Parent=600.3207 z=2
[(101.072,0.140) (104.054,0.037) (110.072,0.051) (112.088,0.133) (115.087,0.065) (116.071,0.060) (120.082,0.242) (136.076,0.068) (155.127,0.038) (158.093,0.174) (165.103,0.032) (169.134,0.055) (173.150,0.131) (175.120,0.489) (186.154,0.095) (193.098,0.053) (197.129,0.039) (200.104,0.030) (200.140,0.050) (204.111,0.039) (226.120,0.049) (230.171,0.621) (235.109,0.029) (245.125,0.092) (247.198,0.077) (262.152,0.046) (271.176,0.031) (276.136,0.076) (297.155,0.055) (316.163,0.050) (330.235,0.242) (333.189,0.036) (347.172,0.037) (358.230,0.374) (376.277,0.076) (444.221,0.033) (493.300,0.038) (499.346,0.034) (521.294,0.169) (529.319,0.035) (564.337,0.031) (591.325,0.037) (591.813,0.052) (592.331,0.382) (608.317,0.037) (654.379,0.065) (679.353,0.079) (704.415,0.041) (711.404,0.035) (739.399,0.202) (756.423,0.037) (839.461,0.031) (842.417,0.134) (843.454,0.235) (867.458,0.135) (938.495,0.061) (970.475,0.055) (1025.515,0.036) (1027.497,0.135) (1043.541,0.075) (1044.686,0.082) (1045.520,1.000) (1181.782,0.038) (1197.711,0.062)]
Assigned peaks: 230.171 is whole tag, 175.120 is y1, 592.331 is b3, 358.230 is b1, 120.082 is Imm-F, 330.235 is a1, 739.399 is b4, 158.093 is y1-NH3, 521.294 is b2, 101.072 is Imm-Q, 867.458 is b5, 842.417 is y7, 112.088 is Imm-R-NH3, 245.125 is y2-NH3, 679.353 is y6, 276.136 is int FQ, 136.076 is Imm-Y, 938.495 is b6, 591.813 is p-NH3(2+), 316.163 is y3-NH3, 262.152 is y2, 493.300 is a2, 591.325 is p-H2O(2+), 608.317 is y5, 347.172 is int AFQ, 333.189 is y3, 711.404 is a4, 444.221 is y4-NH3, 839.461 is a5, 564.337 is a3, 200.104 is int QA, 235.109 is int YA
Peptide call: (tmt)-QYAFQASR 99%
Calculated monoisotopic mass: 1198.6298 Da
Precursor error: -2.4 ppm
Backbone bonds with an ion: 7 of 7
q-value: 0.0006
Source protein: ATP-dependent Clp protease ATP-binding subunit (clpC2, Q0K1F3)
Position in protein: 176-183
Observed mass: 1198.627 Da
Termini: one end was not made by the enzyme

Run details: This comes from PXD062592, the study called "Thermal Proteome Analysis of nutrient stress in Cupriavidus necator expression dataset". Sampled organism(s): Cupriavidus necator H16. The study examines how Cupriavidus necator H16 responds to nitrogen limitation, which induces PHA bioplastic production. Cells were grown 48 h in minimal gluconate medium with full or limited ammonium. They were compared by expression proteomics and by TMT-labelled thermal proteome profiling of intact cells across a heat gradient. Sample details: strain: H16; material: cells. Enzyme used for proteolysis: trypsin. Source instrument: Q Exactive. The software merged each recognised isotope cluster into one peak at charge 1.